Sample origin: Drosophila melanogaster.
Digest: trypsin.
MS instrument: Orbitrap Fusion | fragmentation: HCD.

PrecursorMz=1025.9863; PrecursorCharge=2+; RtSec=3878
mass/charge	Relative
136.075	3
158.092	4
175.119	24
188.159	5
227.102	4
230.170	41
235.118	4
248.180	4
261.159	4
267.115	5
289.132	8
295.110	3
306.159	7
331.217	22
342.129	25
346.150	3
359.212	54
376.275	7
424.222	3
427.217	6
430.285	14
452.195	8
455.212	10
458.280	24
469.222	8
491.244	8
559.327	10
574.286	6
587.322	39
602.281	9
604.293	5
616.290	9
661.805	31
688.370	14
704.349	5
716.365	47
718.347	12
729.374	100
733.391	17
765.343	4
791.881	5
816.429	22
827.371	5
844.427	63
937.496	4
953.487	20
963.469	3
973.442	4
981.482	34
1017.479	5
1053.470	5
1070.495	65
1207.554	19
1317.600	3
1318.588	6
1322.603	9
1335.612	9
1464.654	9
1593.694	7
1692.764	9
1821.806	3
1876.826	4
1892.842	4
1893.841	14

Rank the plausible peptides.
[+229.1629]-EVEEQHPEDLFYMR
Estimated probability: 99%

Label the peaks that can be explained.
imm(Y) (136.075); y1-NH3 (158.092); y1 (175.119); PE internal (227.102); cleaved tag (230.170); HP internal (235.118); LF internal (261.159); YM-CO internal (267.115); y2-NH3 (289.132); YM internal (295.110); y2 (306.159); a1 (331.217); PED internal (342.129); b1 (359.212); LFY internal (424.222); a2 (430.285); y3-NH3 (452.195); PEDL internal (455.212); b2 (458.280); y3 (469.222); a3 (559.327); b3 (587.322); PEDLF internal (602.281); b8++ (604.293); y4 (616.290); b9++ (661.805); a4 (688.370); b4 (716.365); b10++ (718.347); y5 (729.374); PEDLFY internal (765.343); b11++ (791.881); a5 (816.429); y6-NH3 (827.371); b5 (844.427); a6 (953.487); b6-H2O (963.469); y7 (973.442); b6 (981.482); parent-NH3++ (1017.479); y8-NH3 (1053.470); y8 (1070.495); y9 (1207.554); y10-H2O (1317.600); y10-NH3 (1318.588); b9 (1322.603); y10 (1335.612); y11 (1464.654); y12 (1593.694); y13 (1692.764)

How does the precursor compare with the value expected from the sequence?
The calculated m/z comes out at 1025.9907, for an error of -4.3 ppm.